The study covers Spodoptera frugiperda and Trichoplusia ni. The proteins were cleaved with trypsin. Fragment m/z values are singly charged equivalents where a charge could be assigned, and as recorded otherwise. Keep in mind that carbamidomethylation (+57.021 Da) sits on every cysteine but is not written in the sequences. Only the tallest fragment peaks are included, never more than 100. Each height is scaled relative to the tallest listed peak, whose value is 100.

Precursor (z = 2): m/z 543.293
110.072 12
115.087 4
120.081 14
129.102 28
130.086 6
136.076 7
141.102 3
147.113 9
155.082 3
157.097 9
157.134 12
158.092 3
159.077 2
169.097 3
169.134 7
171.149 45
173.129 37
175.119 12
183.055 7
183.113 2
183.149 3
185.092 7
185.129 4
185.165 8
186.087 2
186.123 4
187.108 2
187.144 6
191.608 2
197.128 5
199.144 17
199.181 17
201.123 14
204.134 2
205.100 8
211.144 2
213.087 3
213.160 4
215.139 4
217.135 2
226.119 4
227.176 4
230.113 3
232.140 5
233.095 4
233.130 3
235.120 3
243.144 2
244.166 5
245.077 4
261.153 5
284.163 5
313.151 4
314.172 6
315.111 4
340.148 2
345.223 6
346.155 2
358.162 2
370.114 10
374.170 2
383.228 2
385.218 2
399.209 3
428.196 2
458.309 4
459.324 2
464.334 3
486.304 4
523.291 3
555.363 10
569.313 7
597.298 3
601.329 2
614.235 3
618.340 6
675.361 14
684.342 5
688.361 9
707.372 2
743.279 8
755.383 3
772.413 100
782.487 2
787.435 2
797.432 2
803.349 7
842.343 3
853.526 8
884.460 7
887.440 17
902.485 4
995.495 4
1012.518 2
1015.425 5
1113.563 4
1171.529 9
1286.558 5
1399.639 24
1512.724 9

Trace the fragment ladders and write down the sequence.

Neutral mass 1084.571 Da (precursor m/z 543.293, 2+).

y-ion ladder, read starting at the C-terminus, from H2O plus a proton (19.018):
y1 175.119: +156.101 = R
y2 232.140: +57.021 = G
y3 345.223: +113.083 = L/I
y4 458.309: +113.086 = L/I
y5 618.340: +160.031 = C(+57.02)
y6 675.361: +57.021 = G
y7 772.413: +97.052 = P
y8 887.440: +115.027 = D
Step from the last y ion to MH+: 198.14 = possibly V + V

b-ion series, N-terminus onward, starting at 1.007 (a proton):
b2 199.144: +198.137 = possibly V + V
b3 314.172: +115.028 = D

These singly charged ions give only part of the sequence: {198.137}DPGCLLGR. I and L are not distinguished.

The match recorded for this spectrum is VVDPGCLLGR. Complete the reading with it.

VV weighs 198.137, for the gap of 198.137.
Calculated mass 1084.570 Da; observed 1084.571 Da.

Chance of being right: 99%
Peak assignments: y1-NH3 at 158.092; a2 at 171.149; y1 at 175.119; b2 at 199.144; y2 at 232.140; b3 at 314.172; internal-PGC at 315.111; y3 at 345.223; internal-PGCL at 428.196; y4 at 458.309; y5 at 618.340; y6 at 675.361; y7-NH3 at 755.383; y7 at 772.413; y8 at 887.440